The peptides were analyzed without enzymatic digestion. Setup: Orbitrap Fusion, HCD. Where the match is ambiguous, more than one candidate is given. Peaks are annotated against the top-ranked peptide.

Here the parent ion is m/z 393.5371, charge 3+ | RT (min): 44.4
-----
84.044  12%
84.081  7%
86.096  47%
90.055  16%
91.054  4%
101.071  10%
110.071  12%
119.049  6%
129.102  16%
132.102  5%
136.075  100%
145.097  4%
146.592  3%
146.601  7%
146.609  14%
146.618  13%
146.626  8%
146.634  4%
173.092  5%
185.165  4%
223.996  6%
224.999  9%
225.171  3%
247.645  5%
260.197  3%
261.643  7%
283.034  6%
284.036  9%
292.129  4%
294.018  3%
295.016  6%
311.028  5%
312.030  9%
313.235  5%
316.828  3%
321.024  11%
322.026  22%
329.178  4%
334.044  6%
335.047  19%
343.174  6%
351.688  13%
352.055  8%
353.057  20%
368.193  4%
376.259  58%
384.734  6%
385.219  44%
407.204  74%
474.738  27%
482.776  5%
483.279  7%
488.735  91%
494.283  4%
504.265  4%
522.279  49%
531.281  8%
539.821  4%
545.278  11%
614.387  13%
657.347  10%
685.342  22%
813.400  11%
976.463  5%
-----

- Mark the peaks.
  136.075 is immonium Y | 488.735 is b7²⁺ | 407.204 is b6²⁺ | 522.279 is b4 | 86.096 is immonium L/I | 385.219 is b3 | 685.342 is b5 | 90.055 is y1 | 110.071 is immonium H | 84.044 is immonium Q-NH3 | 813.400 is b6 | 545.278 is b8²⁺ | 101.071 is immonium Q | 657.347 is a5 | 261.643 is b4²⁺ | 343.174 is b5²⁺ | 976.463 is b7 | 494.283 is a4 | 504.265 is b4-H2O | 368.193 is b3-NH3 | 292.129 is internal YQ

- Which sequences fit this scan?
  {"RLDHYQYLA": "firm, 99%"}

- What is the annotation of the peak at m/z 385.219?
  Peak at m/z 385.219, assigned b3: the first 3 residues (RLD), charge 1+.

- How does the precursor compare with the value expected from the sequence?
  m/z calculated: 393.5366. Resulting error: +1.2 ppm.

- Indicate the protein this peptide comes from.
  Bridge-like lipid transfer protein family member 3A (BLTP3A, Q6BDS2), residues 829 to 837.

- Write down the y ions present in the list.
  y1.